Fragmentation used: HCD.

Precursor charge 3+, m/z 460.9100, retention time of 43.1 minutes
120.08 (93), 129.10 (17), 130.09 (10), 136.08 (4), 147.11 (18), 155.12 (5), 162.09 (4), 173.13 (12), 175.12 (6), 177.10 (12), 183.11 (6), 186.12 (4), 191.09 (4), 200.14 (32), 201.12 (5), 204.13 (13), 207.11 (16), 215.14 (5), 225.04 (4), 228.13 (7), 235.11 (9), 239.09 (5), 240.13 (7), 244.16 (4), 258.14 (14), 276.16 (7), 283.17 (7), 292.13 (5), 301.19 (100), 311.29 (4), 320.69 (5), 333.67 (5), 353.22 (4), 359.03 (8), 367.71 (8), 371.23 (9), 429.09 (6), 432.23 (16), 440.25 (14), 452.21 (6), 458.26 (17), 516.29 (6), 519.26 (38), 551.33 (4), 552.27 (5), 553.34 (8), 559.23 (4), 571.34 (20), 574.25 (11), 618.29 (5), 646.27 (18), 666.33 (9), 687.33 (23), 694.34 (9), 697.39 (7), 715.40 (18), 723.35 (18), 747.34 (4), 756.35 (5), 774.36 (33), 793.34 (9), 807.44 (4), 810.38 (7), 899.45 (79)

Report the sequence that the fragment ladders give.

The precursor sits at m/z 460.9100 with charge 3+, so the neutral mass is 1379.708 Da.

We read the y series from the C-terminus, starting from water plus a proton (19.018):
y1 147.11: +128.09 = K
y2 204.13: +57.02 = G
y3 301.19: +97.06 = P
y4 432.23: +131.04 = M
y5 519.26: +87.03 = S
y6 666.33: +147.07 = F
y7 723.35: +57.02 = G
y8 810.38: +87.03 = S
End of the y ladder to MH+: 570.34 = a gap, left open

b-ion series, N-terminus onward, starting at 1.007 (a proton):
b2 258.14: +257.13 = possibly A + W, or E + K, or R + T (order not shown)
b3 371.23: +113.09 = L/I
b4 458.26: +87.03 = S
b5 571.34: +113.08 = L/I
b7 715.40: +144.06 = possibly G + S (order not shown)

Result: <257.13>LSLSGFSMPGK, incomplete where a mass is shown. Read L as L or I.

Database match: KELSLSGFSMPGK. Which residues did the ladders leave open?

- KE: calculated 257.138, observed 257.13
The peptide's calculated mass is 1379.712 Da.

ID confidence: 0.99
Interpreted peaks: y1 = 147.11, y2 = 204.13, y3 = 301.19, y4 = 432.23, y5 = 519.26, y6 = 666.33, y6^2 = 333.67, y7 = 723.35, y8 = 810.38, b2 = 258.14, b3 = 371.23, b4 = 458.26, b5 = 571.34, b7 = 715.40, y1-H2O = 129.10, y1-NH3 = 130.09, y2-H2O = 186.12, y3-H2O = 283.17, b2-H2O = 240.13, b3-H2O = 353.22, b4-H2O = 440.25, b5-H2O = 553.34, b6-H2O^2 = 320.69, b7-H2O = 697.39, int(LS-CO) = 173.13, int(LS-H2O) = 183.11, int(LS) = 201.12, int(FS-CO) = 207.11, int(FS) = 235.11, int(SGF) = 292.13, F immonium = 120.08